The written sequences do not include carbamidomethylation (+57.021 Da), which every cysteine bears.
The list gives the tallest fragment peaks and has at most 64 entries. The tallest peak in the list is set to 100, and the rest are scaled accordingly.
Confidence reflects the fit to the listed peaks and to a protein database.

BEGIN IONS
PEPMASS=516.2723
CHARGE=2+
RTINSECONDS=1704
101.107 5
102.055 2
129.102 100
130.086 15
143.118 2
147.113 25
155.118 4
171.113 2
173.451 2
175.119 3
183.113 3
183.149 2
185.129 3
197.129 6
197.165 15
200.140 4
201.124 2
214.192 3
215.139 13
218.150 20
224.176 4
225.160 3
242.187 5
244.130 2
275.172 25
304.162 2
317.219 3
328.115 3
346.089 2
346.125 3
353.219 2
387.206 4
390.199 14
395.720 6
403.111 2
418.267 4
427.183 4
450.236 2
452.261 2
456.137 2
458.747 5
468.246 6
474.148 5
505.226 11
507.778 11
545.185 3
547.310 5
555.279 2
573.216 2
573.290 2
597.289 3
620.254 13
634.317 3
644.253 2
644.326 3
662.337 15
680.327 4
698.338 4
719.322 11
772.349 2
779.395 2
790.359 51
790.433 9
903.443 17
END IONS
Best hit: KIAVDDDGAK
Posterior probability: 50%
Close rivals: KLAVDDDGAK (50%)
Peak annotations for the first candidate:
| m/z | ion |
|---|---|
| 101.107 | a1 |
| 129.102 | y1-H2O |
| 130.086 | y1-NH3 |
| 143.118 | internal-AV-CO |
| 147.113 | y1 |
| 171.113 | internal-AV |
| 185.129 | internal-IA |
| 200.140 | y2-H2O |
| 201.124 | y2-NH3 |
| 214.192 | a2 |
| 218.150 | y2 |
| 224.176 | b2-H2O |
| 225.160 | b2-NH3 |
| 242.187 | b2 |
| 275.172 | y3 |
| 346.089 | internal-DDD |
| 390.199 | y4 |
| 403.111 | internal-DDDG |
| 505.226 | y5 |
| 620.254 | y6 |
| 719.322 | y7 |
| 772.349 | y8-H2O |
| 790.359 | y8 |
| 903.443 | y9 |
Looks chimeric with: ELKDETVAK (2+, m/z 516.78): y3 317.219, y4 418.267, y5 547.310, y6 662.337, y7 790.433

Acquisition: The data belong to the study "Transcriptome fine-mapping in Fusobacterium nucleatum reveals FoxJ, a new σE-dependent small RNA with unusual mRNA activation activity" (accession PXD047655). Taxon: Fusobacterium nucleatum subsp. nucleatum ATCC 23726. Conditions of this sample: strain: ATCC 23726; material: cells; genome: NZ_CP028109.1. Protein digestion was performed with trypsin. Mass spectrometer: Orbitrap Fusion. Fragmentation method: HCD.